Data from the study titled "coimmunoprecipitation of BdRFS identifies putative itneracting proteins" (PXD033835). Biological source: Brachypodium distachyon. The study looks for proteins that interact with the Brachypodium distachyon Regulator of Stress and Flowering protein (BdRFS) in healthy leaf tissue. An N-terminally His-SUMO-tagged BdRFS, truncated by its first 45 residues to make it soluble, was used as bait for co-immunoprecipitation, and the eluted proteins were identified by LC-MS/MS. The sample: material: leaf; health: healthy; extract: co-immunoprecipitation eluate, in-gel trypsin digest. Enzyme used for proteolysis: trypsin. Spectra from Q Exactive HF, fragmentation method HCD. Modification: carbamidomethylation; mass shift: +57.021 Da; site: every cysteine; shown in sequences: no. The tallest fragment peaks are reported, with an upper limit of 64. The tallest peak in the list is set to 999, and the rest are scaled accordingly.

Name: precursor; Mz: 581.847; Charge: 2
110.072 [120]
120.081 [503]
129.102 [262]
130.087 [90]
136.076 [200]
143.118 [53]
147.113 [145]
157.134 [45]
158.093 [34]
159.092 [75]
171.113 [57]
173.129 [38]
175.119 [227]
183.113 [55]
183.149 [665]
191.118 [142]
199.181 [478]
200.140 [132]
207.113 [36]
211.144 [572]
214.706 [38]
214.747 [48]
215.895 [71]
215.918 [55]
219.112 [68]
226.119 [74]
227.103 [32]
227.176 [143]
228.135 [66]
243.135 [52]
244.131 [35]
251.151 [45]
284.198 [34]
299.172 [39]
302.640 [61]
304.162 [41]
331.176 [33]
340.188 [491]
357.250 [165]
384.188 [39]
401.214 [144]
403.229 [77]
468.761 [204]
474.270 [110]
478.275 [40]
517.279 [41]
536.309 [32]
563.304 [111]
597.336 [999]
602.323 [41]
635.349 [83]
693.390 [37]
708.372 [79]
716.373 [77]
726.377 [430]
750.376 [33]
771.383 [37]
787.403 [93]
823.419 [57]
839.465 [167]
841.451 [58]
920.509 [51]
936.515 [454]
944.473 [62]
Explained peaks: {"175.12": "y1", "304.16": "y2", "401.21": "y3", "597.34": "y5", "299.17": "y5²⁺", "726.38": "y6", "839.47": "y7", "936.52": "y8", "468.76": "y8²⁺", "227.18": "b2", "158.09": "y1-NH3", "384.19": "y3-NH3", "708.37": "y6-H2O", "199.18": "a2", "340.19": "PLE internal", "536.31": "PLEPV internal"}
Putative peptide: IIPLEPVPER (prob. 0.99)
Modified residues: none; Protein match: ATP-dependent Clp protease proteolytic subunit (LOC100824309, I1I354)